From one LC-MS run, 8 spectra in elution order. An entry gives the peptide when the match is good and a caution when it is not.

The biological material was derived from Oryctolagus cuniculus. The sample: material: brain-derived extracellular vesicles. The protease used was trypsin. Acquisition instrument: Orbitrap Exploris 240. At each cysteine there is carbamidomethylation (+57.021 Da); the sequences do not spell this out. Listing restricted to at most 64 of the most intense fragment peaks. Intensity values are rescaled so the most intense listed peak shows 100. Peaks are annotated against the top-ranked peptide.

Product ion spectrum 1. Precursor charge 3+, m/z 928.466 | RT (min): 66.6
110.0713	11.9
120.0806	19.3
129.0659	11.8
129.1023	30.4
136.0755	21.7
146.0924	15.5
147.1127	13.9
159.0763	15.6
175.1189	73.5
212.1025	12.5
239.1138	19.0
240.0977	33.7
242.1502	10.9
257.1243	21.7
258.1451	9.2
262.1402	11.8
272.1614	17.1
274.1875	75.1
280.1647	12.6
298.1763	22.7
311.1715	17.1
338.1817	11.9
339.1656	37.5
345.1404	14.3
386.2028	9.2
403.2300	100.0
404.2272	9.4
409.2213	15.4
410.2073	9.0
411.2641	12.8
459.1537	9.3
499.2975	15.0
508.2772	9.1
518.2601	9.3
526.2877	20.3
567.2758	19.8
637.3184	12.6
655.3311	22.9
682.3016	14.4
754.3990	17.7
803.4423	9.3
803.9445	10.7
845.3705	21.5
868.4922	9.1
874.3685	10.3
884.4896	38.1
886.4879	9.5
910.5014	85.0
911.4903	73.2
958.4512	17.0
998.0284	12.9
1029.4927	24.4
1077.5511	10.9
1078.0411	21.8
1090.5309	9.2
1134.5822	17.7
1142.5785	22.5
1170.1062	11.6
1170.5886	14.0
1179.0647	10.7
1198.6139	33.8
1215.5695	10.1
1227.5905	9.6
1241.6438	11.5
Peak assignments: y1 +K (147.1127) | y2 +D (262.1402) | y10 (1090.5309) | y11 +H (1227.5905) | b2 +GT (159.0763) | b4 +AD (345.1404) | y1-H2O (129.1023) | b3-H2O (212.1025) | immonium H (110.0713)
Sequences that fit:
#1 GTADVLLQAETLVQDHGTLSQQVDDK at M+2, probability 25%
#2 GTADVLLQAETLVQ[Deamidated]DHGTLSQQVDDK at M+1, probability 20%
#3 GTADVLLQ[Deamidated]AETLVQDHGTLSQQVDDK at M+1, probability 15%
The 1 Da shift has two readings: isotope or deamidation.
Observed mass: 2782.376 Da (M+2 peak)

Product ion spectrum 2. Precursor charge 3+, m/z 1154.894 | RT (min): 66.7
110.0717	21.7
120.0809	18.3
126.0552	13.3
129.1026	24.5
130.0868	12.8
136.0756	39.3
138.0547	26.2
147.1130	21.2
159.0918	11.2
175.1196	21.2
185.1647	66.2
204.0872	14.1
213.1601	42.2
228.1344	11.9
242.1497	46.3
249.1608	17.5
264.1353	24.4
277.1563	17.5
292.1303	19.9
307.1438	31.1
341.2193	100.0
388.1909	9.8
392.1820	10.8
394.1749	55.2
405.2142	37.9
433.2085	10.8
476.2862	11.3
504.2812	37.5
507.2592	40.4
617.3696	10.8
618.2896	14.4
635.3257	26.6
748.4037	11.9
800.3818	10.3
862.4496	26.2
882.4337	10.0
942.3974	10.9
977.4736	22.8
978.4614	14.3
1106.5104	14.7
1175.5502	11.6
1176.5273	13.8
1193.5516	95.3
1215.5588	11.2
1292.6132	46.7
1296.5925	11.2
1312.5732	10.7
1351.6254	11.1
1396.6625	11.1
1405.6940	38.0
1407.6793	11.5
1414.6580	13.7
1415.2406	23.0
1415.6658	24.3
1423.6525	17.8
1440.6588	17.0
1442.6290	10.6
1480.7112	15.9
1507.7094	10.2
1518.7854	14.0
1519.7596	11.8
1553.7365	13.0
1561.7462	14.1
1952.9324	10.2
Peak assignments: y1 +K (147.1130) | y2 +C (307.1438) | y3 +S (394.1749) | y4 +L (507.2592) | y5 +Q (635.3257) | y6 +L (748.4037) | y7 +N (862.4496) | y8 +D (977.4736) | y9 +E (1106.5104) | y10 +S (1193.5516) | y11 +V (1292.6132) | y12 +L (1405.6940) | y13 +L (1518.7854) | y24 2+ (1423.6525) | y26 2+ +YL (1561.7462) | b2 +VL (213.1601) | b3 +Q (341.2193) | b4 +Y (504.2812) | b5 +L (617.3696) | y1-H2O (129.1026) | y1-NH3 (130.0868) | y5-NH3 (618.2896) | y10-H2O (1175.5502) | y10-NH3 (1176.5273) | a2 (185.1647) | a4 (476.2862) | internal-NL (228.1344) | internal-LQ (242.1497) | internal-YL-CO (249.1608) | internal-QY-CO (264.1353) | internal-YL (277.1563) | internal-QY (292.1303) | internal-LQY (405.2142) | immonium H (110.0717) | immonium Y (136.0756)
Sequences that fit:
#1 VLQYLQQ[Deamidated]ETQAAHCCLLLVSEDNLQLSCK, probability 30%
#2 VLQYLQ[Deamidated]QETQAAHCCLLLVSEDNLQLSCK, probability 30%
#3 VLQYLQQETQ[Deamidated]AAHCCLLLVSEDNLQLSCK, probability 25%
From protein: Phosphodiesterase (PDE2A, G1U4Q4); Observed mass: 3461.660 Da

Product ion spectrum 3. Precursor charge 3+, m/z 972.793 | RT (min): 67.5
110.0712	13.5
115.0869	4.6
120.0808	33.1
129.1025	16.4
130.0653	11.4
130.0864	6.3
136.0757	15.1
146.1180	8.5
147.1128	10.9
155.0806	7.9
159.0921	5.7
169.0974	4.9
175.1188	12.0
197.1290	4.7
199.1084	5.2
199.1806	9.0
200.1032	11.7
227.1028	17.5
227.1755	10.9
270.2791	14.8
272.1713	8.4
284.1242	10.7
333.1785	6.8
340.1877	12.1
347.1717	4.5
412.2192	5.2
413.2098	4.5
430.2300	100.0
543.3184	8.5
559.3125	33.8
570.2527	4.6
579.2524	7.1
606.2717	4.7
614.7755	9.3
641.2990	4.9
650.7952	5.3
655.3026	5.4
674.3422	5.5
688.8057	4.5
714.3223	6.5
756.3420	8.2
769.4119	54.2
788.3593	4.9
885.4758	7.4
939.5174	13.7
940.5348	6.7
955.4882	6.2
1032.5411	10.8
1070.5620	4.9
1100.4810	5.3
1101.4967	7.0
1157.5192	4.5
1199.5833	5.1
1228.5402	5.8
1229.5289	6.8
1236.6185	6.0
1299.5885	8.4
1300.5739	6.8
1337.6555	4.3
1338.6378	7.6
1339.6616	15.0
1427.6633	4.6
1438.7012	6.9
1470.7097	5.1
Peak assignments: y1 +K (147.1128) | y3 +GE (333.1785) | y4 +P (430.2300) | y5 +I (543.3184) | y7 +PE (769.4119) | y9 +GI (939.5174) | y10 +M (1070.5620) | y11 +E (1199.5833) | b2 +TP (199.1084) | b6 (756.3420) | b9 +TDQ (1100.4810) | b10 +G (1157.5192) | b10 2+ (579.2524) | b11 +A (1228.5402) | b11 2+ (614.7755) | b12 +A (1299.5885) | b13 +Q (1427.6633) | b13 2+ (714.3223) | y1-H2O (129.1025) | y1-NH3 (130.0864) | y4-H2O (412.2192) | y4-NH3 (413.2098) | y14-H2O (1470.7097) | b10-H2O 2+ (570.2527) | b11-NH3 2+ (606.2717) | b12-H2O 2+ (641.2990) | internal-PG (155.0806) | internal-AQ (200.1032) | internal-PE (227.1028) | internal-PGE (284.1242) | internal-IPE (340.1877) | internal-AQF (347.1717) | internal-PHCFL (655.3026) | immonium H (110.0712) | immonium F (120.0808)
Sequences that fit:
#1 TPHCFLTDQGAAQFAAEMGIPEIPGEK at M+1, probability 98%
Elemental formula: C128H195N33O41S2; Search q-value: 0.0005; From protein: Isoaspartyl peptidase/L-asparaginase (ASRGL1, A0A5F9CH61); Observed mass: 2915.357 Da (M+1 peak)

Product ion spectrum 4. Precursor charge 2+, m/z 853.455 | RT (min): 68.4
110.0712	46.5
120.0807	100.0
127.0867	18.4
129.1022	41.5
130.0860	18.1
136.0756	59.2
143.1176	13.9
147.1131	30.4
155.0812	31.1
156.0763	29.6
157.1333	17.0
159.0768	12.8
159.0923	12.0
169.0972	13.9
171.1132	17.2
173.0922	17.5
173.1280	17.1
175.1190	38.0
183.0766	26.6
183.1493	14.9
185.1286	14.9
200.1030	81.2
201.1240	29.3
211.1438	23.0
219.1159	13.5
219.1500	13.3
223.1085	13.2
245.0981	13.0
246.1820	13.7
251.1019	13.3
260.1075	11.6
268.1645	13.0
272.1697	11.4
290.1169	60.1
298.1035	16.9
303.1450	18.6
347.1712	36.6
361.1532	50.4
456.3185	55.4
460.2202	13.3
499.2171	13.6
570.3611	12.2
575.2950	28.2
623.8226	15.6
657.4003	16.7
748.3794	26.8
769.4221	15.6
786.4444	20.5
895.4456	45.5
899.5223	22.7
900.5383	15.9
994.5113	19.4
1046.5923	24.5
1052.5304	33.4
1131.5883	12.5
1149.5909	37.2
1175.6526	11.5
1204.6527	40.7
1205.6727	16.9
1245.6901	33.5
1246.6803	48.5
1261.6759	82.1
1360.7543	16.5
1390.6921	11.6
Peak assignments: y1 +K (147.1131) | y2 +V (246.1820) | y4 +PL (456.3185) | y5 +N (570.3611) | y6 +S (657.4003) | y7 +E (786.4444) | y8 +L (899.5223) | y9 +F (1046.5923) | y11 +AQ (1245.6901) | b2 +TG (159.0768) | b3 +M (290.1169) | b4 +A (361.1532) | b5 +V (460.2202) | y1-H2O (129.1022) | y1-NH3 (130.0860) | internal-GMA (260.1075) | internal-AQF (347.1712) | immonium F (120.0807)
Sequences that fit:
#1 TGMAVAQFLESNPLVK at M+1, probability 95%
Elemental formula: C76H125N19O23S; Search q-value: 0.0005; From protein: Cystathionine gamma-lyase (CTH, G1ST90); Observed mass: 1704.895 Da (M+1 peak)

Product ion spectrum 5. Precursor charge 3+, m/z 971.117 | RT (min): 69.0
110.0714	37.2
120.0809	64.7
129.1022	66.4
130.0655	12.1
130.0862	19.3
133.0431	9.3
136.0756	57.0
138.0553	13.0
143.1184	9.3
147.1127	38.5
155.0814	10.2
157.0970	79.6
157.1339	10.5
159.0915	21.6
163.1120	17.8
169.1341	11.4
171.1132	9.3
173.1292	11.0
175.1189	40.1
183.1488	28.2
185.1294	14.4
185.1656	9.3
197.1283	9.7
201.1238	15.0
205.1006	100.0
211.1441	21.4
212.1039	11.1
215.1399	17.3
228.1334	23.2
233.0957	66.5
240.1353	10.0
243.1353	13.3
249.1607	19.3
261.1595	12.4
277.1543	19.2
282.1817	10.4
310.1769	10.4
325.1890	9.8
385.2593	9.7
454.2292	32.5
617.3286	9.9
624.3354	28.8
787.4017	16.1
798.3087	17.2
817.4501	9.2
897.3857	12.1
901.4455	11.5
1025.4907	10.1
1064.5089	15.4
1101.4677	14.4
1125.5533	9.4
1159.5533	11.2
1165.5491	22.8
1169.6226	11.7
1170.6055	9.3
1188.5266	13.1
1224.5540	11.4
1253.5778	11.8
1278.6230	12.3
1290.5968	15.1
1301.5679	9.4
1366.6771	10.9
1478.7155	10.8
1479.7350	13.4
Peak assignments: y1 +K (147.1127) | y2 +Y (310.1769) | y4 +GS (454.2292) | y6 +GI (624.3354) | y7 +Y (787.4017) | y8 +N (901.4455) | y9 +Y (1064.5089) | y10 +T (1165.5491) | y11 +L (1278.6230) | y13 +AE (1478.7155) | y20 2+ (1159.5533) | b2 +TM (233.0957) | y1-H2O (129.1022) | y1-NH3 (130.0862) | a2 (205.1006) | internal-VA-CO (143.1184) | internal-GP (155.0814) | internal-VG (157.0970) | internal-VA (171.1132) | internal-LT-H2O (197.1283) | internal-LT (215.1399) | internal-GIG (228.1334) | internal-EL (243.1353) | immonium H (110.0714) | immonium F (120.0809) | immonium Y (136.0756)
Sequences that fit:
#1 TMVGFGPEDDHFVAELTYNYGIGSYK at M+1, probability 90%
Elemental formula: C133H188N30O42S; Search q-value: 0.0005; From protein: Nucleoredoxin (NXN, G1SH26); Observed mass: 2910.329 Da (M+1 peak)

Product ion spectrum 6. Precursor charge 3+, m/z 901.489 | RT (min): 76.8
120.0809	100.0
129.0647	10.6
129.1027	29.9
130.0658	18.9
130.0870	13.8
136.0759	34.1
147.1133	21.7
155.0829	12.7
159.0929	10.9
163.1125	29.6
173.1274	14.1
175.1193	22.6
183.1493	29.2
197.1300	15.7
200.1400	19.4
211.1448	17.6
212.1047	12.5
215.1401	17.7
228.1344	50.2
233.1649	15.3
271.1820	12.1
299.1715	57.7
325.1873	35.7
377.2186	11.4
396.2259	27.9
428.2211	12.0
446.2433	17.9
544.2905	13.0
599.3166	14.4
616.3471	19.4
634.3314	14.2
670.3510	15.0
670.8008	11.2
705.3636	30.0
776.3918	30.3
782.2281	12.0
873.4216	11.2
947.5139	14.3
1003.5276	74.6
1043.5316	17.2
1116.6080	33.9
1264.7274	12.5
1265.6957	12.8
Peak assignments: y1 +K (147.1133) | y3 +VM (377.2186) | y5 +QE (634.3314) | y6 +A (705.3636) | y7 +A (776.3918) | y10 +GGL (1003.5276) | y11 +I (1116.6080) | b2 +NL (228.1344) | b3 +A (299.1715) | b4 +F (446.2433) | b6 +VA (616.3471) | y1-H2O (129.1027) | y1-NH3 (130.0870) | b6-NH3 (599.3166) | b7-NH3 (670.3510) | a2 (200.1400) | internal-AG (129.0647) | internal-PI-CO (183.1493) | internal-PI (211.1448) | internal-PIN (325.1873) | internal-APIN (396.2259) | immonium F (120.0809)
Sequences that fit:
#1 NLAFVAAGDLAPINAFIGGLAAQEVMK at M+1, probability 85%
Elemental formula: C123H197N31O35S; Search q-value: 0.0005; From protein: Ubiquitin-like modifier-activating enzyme 1 (UBA1, Q29504); Observed mass: 2701.445 Da (M+1 peak)

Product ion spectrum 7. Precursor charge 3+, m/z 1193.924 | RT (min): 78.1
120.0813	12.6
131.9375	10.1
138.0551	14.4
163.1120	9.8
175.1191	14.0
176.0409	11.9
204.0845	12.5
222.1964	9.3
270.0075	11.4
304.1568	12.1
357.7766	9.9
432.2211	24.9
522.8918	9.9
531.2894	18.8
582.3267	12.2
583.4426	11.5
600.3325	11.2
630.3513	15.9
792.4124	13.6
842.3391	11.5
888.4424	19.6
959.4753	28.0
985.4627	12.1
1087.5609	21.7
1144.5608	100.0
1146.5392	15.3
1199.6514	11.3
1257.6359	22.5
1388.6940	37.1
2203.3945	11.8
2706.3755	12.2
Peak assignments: y1 +R (175.1191) | y2 +E (304.1568) | y3 +Q (432.2211) | y4 +V (531.2894) | y5 +V (630.3513) | y7 +EE (888.4424) | y8 +A (959.4753) | y10 +GQ (1144.5608) | y11 +L (1257.6359) | y12 +M (1388.6940) | b7 (600.3325) | b13 (1199.6514) | b7-H2O (582.3267) | immonium F (120.0813)
Sequences that fit:
#1 ASGASILSTLANLEGEETFEAVMLGQAEEVVQER at M+1, probability 70%
#2 ASGASILSTLAN[Deamidated]LEGEETFEAVMLGQAEEVVQER, probability 15%
The 1 Da shift has two readings: isotope or deamidation.
Observed mass: 3578.750 Da (M+1 peak)

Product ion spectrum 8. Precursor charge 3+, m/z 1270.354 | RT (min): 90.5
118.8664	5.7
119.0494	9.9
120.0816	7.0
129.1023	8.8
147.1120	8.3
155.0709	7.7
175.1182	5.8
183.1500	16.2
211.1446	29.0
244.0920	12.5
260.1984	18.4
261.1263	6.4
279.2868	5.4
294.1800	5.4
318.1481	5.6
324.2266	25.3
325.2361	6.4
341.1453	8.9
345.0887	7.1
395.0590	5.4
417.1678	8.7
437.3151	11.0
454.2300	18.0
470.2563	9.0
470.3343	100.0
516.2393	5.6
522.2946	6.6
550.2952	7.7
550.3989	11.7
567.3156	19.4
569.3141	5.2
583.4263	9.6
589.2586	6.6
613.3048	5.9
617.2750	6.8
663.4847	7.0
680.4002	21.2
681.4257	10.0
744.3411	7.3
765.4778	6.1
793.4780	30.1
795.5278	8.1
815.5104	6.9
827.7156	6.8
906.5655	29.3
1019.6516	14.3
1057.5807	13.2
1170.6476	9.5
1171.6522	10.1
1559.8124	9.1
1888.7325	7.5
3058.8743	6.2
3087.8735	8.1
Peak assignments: y1 +K (147.1120) | y2 +L (260.1984) | y4 +PL (470.3343) | y5 +L (583.4263) | y9 (1057.5807) | y10 +L (1170.6476) | y13 +LM[Oxidation]E (1559.8124) | b2 +DQ (244.0920) | b3 +P (341.1453) | b4 +I (454.2300) | b5 +I (567.3156) | b6 +L (680.4002) | b7 +L (793.4780) | b8 +L (906.5655) | b9 +L (1019.6516) | y1-H2O (129.1023) | b5-NH3 (550.2952) | internal-PI-CO (183.1500) | internal-PI (211.1446) | internal-LM[Oxidation] (261.1263) | internal-PII (324.2266) | internal-PIIL (437.3151) | internal-PIILL (550.3989) | internal-PIILLL (663.4847) | y10 M+1 (1171.6522)
Sequences that fit:
#1 DQPIILLLLDITPMMGVLDGVLM[Oxidation]ELQDCALPLLK at M+2, probability 80%
Observed mass: 3808.040 Da (M+2 peak)